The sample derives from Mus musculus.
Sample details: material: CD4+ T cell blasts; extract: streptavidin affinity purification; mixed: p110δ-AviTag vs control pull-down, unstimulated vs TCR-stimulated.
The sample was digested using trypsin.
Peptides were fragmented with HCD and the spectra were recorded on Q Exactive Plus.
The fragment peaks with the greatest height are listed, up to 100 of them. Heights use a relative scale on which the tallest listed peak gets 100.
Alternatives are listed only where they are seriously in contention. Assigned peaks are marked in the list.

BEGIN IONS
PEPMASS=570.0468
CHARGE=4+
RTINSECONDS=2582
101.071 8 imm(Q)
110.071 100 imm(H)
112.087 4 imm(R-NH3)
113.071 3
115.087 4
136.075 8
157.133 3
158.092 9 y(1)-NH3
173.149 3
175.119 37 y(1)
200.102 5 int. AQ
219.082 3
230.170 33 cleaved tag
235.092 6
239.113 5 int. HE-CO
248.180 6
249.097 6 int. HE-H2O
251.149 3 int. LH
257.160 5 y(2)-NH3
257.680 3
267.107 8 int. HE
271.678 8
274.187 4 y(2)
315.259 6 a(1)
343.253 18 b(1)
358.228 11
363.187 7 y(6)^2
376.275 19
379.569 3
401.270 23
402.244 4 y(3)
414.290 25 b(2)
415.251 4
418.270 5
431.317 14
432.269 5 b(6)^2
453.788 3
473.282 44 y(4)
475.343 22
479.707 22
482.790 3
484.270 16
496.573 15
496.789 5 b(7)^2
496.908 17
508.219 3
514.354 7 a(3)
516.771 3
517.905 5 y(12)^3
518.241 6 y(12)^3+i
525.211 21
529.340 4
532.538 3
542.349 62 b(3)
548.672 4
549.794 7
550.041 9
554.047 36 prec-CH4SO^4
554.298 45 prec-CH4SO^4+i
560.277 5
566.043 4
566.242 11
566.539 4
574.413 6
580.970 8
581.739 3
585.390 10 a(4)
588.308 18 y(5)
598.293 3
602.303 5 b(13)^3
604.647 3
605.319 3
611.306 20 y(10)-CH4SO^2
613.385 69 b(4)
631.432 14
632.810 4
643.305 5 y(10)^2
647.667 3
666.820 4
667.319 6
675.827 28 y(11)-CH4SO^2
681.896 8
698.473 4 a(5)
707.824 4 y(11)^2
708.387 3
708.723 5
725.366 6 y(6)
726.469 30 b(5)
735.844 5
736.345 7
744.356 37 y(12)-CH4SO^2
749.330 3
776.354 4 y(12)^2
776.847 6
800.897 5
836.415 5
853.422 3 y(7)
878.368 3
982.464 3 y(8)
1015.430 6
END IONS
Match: [+229.1629]-LAQALHEM[+15.9949]REQHDAQVR
Posterior probability: 0.99
Other candidates: nothing close
PTMs: a TMT 6/10/11-plex tag on the N-terminus and oxidation on M8 | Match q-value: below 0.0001 | Source protein: Lamin-B1 (Lmnb1, P14733) | Residues: 243-259 | Taxon: Mus musculus | Observed mass: 2276.158 Da